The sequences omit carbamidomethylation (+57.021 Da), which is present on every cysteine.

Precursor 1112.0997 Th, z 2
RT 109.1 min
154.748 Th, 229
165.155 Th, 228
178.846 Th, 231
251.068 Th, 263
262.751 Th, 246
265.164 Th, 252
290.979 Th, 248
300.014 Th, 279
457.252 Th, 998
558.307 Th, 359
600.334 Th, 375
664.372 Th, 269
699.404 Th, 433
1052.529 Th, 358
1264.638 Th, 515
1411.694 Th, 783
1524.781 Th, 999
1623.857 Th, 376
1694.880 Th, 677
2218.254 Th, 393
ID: STNLLAVLFNVYTQTTPNAR, probable, 90%
Mods: none
Chemical formula: C99H159N27O31
Mass error: +6.9 ppm
Matched intensity: 65%
Cleavages seen: 7 of 19
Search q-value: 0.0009
Taxon: Saccharomyces cerevisiae
Neutral mass: 2222.185 Da
Peak labels:
154.748 Th, 229 = ?
165.155 Th, 228 = ?
178.846 Th, 231 = ?
251.068 Th, 263 = ?
262.751 Th, 246 = ?
265.164 Th, 252 = ?
290.979 Th, 248 = ?
300.014 Th, 279 = ?
457.252 Th, 998 = y4
558.307 Th, 359 = y5
600.334 Th, 375 = b6
664.372 Th, 269 = ?
699.404 Th, 433 = b7
1052.529 Th, 358 = ?
1264.638 Th, 515 = y11
1411.694 Th, 783 = y12
1524.781 Th, 999 = y13
1623.857 Th, 376 = y14
1694.880 Th, 677 = y15
2218.254 Th, 393 = ?

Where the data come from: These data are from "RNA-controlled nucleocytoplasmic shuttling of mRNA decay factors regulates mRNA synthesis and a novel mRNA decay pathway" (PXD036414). The sample was sourced from Saccharomyces cerevisiae. enzyme=trypsin. The instrument in this experiment was Q Exactive; ions were fragmented by HCD.